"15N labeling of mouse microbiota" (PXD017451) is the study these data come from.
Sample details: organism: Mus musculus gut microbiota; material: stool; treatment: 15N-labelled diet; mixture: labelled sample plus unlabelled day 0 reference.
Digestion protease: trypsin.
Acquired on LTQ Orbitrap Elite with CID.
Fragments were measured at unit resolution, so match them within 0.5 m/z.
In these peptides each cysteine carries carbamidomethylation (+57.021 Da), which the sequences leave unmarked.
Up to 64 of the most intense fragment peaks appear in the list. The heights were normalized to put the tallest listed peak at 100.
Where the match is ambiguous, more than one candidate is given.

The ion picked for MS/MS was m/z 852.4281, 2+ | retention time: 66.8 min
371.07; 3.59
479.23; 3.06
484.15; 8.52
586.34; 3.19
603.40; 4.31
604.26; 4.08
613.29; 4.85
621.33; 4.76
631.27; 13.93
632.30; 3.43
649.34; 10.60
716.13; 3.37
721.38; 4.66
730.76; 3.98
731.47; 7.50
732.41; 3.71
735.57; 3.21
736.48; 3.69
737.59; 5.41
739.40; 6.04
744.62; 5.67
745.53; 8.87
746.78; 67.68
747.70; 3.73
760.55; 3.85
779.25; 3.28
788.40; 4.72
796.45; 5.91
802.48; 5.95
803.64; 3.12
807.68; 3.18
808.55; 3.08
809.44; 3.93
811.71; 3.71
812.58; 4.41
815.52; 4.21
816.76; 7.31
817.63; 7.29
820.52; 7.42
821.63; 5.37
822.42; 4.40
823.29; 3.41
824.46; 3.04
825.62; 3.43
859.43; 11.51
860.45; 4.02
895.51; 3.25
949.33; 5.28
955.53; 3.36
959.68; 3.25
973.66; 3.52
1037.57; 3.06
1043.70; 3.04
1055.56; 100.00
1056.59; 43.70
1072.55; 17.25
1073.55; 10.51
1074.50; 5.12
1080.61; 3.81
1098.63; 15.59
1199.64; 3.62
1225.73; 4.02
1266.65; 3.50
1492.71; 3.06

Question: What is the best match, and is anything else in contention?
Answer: FSEDGLPVGAGLEDLGK, probability 99%

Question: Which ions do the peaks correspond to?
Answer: 731.47 -> y7 | 802.48 -> y8 +A | 859.43 -> y9 +G | 1055.56 -> y11 +PV | 1225.73 -> y13 +GL | 735.57 -> y15^2 +ED | 479.23 -> b4 | 649.34 -> b6 +GL | 1037.57 -> y11-H2O | 631.27 -> b6-H2O | 955.53 -> b10-H2O | 621.33 -> a6 | 732.41 -> y7 13C | 803.64 -> y8 13C | 860.45 -> y9 13C | 1056.59 -> y11 13C

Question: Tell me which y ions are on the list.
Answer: y7, y8, y9, y11, y13 and y15.

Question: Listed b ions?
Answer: b4 and b6.

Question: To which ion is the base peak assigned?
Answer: It is y11 at m/z 1055.56: the last 11 residues (PVGAGLEDLGK), charge 1+.